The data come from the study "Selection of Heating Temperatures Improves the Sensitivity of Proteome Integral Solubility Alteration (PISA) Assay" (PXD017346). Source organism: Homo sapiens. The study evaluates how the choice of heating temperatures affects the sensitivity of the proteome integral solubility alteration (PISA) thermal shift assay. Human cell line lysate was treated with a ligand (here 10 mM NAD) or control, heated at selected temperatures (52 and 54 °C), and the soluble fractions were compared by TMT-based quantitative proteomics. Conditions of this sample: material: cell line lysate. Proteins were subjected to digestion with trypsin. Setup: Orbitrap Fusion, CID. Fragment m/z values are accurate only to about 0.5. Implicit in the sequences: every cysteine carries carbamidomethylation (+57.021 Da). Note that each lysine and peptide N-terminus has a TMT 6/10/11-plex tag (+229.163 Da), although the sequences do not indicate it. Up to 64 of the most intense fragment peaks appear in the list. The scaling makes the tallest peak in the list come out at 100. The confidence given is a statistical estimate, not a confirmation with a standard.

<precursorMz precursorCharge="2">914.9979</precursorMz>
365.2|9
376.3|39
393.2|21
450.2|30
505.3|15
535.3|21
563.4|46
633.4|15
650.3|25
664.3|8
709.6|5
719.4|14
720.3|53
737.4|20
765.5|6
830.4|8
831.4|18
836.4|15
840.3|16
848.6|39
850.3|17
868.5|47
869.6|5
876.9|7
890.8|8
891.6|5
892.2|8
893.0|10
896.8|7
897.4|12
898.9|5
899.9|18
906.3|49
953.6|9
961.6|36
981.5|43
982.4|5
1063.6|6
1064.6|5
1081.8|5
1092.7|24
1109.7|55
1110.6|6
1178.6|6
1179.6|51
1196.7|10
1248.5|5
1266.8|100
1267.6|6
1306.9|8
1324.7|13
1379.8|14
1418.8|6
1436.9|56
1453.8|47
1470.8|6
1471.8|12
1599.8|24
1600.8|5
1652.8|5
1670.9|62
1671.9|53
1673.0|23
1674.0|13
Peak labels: y(1) +K = 376.3, y(2) +E = 505.3, y(3) +Q = 633.4, y(4) +S = 720.3, y(5) +Q = 848.6, y(6) +I = 961.6, y(7) +M = 1092.7, y(8) +S = 1179.6, y(9) +S = 1266.8, y(10) +I = 1379.8, y(11) +G = 1436.9, b(1) +Y = 393.2, b(2) +G = 450.2, b(3) +I = 563.4, b(4) +S = 650.3, b(5) +S = 737.4, b(6) +M = 868.5, b(7) +I = 981.5, b(8) +Q = 1109.7, b(9) +S = 1196.7, b(10) +Q = 1324.7, b(11) +E = 1453.8, y(5)-NH3 = 831.4, y(9)-H2O = 1248.5, y(11)-H2O = 1418.8, b(5)-H2O = 719.4, b(9)-H2O = 1178.6, a(1) = 365.2, a(3) = 535.3, precursor-H2O^2 = 906.3, b(6) iso1 = 869.6, b(7) iso1 = 982.4, b(8) iso1 = 1110.6, y(9) iso1 = 1267.6
Hits:
- YGISSMIQSQEK 0.99
Modified residues: only the fixed ones
Molecular formula: C74[13C]8H135N17[15N]2O25S
Calculated mass: 1827.9806 Da
Error: +0.3 ppm
Matched intensity: 71%
Backbone bonds with an ion: 11 of 11
From protein: Aspartate--tRNA ligase, cytoplasmic (DARS1, P14868)
Position in protein: 29-40
Protein's organism: Homo sapiens
Measured neutral mass: 1827.981 Da
Order not shown by the fragments: none